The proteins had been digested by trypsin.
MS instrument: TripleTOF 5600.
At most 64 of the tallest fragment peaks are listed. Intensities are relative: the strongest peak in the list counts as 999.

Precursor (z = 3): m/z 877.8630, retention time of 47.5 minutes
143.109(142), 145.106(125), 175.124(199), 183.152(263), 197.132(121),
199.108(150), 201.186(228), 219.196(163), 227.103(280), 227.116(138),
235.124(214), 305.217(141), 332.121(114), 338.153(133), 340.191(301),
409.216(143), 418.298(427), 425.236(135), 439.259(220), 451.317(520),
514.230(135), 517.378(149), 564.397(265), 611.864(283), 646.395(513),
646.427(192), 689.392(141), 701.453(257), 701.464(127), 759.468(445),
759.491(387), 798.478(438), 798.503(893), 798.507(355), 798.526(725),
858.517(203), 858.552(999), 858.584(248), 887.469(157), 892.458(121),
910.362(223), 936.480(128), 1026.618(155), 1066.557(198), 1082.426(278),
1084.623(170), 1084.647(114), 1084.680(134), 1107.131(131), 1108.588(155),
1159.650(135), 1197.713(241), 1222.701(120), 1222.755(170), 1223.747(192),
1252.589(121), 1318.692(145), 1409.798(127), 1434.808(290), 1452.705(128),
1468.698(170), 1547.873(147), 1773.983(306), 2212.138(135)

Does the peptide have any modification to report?
Yes - an iTRAQ 8-plex tag on the N-terminus and an iTRAQ 8-plex tag on K18.

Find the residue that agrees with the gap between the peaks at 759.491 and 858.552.
The step is 99.061; valine (V) has residue mass 99.068 and matches it.

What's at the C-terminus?
That is lysine (K).

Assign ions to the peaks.
y1 +K[+304.2054] = 451.317, y2 +I = 564.397, y3 +H = 701.464, y4 +P = 798.507, y6 +LD = 1026.618, y8 +PV = 1222.755, y8++ = 611.864, y10 +PD = 1434.808, y11 +L = 1547.873, y13 +PE = 1773.983, b1 +[+304.2054]-L = 418.298, b3 +VE = 646.395, b4 +I = 759.491, b5 +V = 858.552, b7 +PE = 1084.647, b8 +L = 1197.713, b10 +PD = 1409.798, int(DPVL) = 425.236

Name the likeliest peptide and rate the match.
[+304.2054]-LVEIVPELPDPVLDPHIK[+304.2054] (almost certain)

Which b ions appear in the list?
b1, b3, b4, b5, b7, b8 and b10.

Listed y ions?
y1, y2, y3, y4, y6, y8, y10, y11 and y13.

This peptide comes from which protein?
Histidinol dehydrogenase, chloroplastic (Ahy_B04g069882, A0A444ZDW2), residues 191 to 208.